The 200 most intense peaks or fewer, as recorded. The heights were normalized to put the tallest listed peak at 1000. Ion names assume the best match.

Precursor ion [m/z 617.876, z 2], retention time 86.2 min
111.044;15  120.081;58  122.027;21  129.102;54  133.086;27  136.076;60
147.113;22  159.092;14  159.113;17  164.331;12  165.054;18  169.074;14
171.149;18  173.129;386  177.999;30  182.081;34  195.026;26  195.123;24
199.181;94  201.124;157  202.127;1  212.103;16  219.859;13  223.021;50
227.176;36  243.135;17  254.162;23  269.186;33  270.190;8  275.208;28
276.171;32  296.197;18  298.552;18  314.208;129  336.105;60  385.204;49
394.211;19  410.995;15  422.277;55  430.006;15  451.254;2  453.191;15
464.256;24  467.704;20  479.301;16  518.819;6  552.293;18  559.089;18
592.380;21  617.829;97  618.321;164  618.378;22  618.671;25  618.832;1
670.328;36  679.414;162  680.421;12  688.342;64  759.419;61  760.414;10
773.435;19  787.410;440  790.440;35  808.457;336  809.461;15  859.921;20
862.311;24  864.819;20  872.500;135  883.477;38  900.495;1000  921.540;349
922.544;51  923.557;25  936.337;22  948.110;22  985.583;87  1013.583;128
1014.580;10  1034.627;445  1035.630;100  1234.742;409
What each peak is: y9 at 1034.627 | precursor at 1234.742 | a2 at 173.129 | y8 at 921.540 | y7 at 808.457 | y6 at 679.414 | b2 at 201.124 | b3 at 314.208 | y9 iso1 at 1035.630 | imm F at 120.081 | y3 at 422.277 | y1-H2O at 129.102 | y8 iso1 at 922.544 | y7-H2O at 790.440 | y2 at 275.208 | y1 at 147.113 | y5 at 592.380 | b3-H2O at 296.197 | y7 iso1 at 809.461 | y6 iso1 at 680.421 | b2 iso1 at 202.127
Rank 1: SLLLESGIFKK
ID confidence: 99%
PTMs: none; Theoretical neutral mass: 1233.7333 Da; Intensity explained: 45%; Bond coverage: 8 of 10; Source protein: Beta/gamma crystallin domain-containing protein 1 (CRYBG1, Q9Y4K1); Species: Homo sapiens; Measured neutral mass: 1233.737 Da

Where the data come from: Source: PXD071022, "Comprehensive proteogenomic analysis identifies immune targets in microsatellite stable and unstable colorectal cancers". Species: Homo sapiens. The sample: material: primary tumor tissue (colon); clinical group: colorectal adenocarcinoma; extract: HLA class I peptides (W6/32 immunoprecipitation). Protease digestion: not performed. Instrument = Orbitrap Ascend.